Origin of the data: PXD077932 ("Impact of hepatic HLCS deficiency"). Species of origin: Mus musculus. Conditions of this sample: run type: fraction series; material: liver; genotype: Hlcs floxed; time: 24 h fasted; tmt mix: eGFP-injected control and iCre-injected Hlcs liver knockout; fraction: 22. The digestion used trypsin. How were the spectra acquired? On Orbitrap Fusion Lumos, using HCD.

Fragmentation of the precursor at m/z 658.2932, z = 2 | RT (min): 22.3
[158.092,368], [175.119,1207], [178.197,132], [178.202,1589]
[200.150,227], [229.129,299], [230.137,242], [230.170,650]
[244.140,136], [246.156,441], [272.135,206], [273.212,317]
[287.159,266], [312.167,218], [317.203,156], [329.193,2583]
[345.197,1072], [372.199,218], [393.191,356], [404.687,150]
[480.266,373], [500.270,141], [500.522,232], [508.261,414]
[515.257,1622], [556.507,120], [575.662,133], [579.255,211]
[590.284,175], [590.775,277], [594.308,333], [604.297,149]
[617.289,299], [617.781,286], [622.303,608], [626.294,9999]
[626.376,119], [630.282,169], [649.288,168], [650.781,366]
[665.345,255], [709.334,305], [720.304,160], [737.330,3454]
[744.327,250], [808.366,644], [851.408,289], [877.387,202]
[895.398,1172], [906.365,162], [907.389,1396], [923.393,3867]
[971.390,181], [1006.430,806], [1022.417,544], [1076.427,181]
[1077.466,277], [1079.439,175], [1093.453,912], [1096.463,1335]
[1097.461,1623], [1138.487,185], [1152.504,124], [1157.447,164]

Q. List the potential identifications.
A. (tmt)-DYNDADM(ox)AR
Match confidence: 0.99
Lower-ranked matches: nothing close

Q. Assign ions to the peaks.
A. p-CH4SO++ at 626.294, b6 at 923.393, b4 at 737.330, y3-CH4SO at 329.193, y5-CH4SO at 515.257, y8-CH4SO at 907.389, y1 at 175.119, a6 at 895.398, b1 at 345.197, b7-CH4SO at 1006.430, intact tag at 230.170, b5 at 808.366, b3 at 622.303, y2 at 246.156, b2 at 508.261, a2 at 480.266, y1-NH3 at 158.092, y3 at 393.191, a3 at 594.308, a4 at 709.334, y2-NH3 at 229.129, b8-CH4SO at 1077.466, y7-CH4SO at 744.327, y5 at 579.255, y8 at 971.390, y6-CH4SO at 630.282, p-H2O++ at 649.288, b6-NH3 at 906.365, b4-NH3 at 720.304, a1 at 317.203, b3-H2O at 604.297

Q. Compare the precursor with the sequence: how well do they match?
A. The calculated m/z equals 658.2929; accordingly, the error equals +0.4 ppm.

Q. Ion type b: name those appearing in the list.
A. b1, b2, b3, b4, b5 and b6.

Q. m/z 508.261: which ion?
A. That peak, m/z 508.261, is b2: the first 2 residues (DY), charge 1+.